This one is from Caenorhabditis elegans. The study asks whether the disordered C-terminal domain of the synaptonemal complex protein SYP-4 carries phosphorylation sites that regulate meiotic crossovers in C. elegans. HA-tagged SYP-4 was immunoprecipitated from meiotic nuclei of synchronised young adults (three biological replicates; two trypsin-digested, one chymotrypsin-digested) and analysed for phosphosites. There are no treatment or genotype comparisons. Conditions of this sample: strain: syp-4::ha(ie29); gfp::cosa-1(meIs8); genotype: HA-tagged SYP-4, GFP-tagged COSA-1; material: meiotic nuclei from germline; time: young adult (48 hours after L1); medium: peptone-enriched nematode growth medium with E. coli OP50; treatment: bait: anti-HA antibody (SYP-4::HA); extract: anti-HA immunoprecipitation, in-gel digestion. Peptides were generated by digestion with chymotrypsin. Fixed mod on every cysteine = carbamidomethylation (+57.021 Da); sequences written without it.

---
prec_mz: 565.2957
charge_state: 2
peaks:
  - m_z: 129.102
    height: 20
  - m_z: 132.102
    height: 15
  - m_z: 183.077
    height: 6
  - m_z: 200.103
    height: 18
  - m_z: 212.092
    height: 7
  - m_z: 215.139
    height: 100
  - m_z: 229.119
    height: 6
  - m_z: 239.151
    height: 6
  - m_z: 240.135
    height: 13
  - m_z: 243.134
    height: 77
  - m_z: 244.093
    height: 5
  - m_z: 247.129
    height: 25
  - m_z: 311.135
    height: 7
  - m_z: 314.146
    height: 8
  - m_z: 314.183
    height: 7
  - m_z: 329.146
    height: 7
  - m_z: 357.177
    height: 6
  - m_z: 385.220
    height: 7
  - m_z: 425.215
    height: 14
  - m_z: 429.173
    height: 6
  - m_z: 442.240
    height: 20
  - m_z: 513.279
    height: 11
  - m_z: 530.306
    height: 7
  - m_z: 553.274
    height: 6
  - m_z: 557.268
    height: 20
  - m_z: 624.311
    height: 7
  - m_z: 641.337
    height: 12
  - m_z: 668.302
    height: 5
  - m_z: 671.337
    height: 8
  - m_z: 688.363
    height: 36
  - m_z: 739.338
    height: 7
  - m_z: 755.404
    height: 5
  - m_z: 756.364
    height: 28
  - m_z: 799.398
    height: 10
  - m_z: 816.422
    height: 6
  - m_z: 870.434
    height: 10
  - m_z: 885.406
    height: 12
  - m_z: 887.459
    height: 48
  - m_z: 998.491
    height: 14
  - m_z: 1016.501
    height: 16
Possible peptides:
- IEAQKGGAQDL | confident, 99%
Modified residues: none | Formula: C47H80N14O18 | Calculated mass: 1128.5775 Da | Error: -0.6 ppm | From protein: Probable aconitate hydratase, mitochondrial (aco-2, P34455) | Location: 127-137 | Precursor neutral mass: 1128.577 Da | Residues whose order the peaks leave open: K5-A8
Ions assigned: 132.102 = y1 +L, 247.129 = y2 +D, 688.363 = y7, 816.422 = y8 +Q, 887.459 = y9 +A, 1016.501 = y10 +E, 243.134 = b2 +IE, 755.404 = b8, 442.240 = b9^2+ +Q, 998.491 = b10 +D, 229.119 = y2-H2O, 357.177 = y3-H2O, 671.337 = y7-NH3, 799.398 = y8-NH3, 870.434 = y9-NH3, 215.139 = a2, 200.103 = internal AQ, 244.093 = internal QD, 311.135 = internal EAQ-H2O, 314.146 = internal GGAQ, 314.183 = internal QKG, 329.146 = internal EAQ, 385.220 = internal AQKG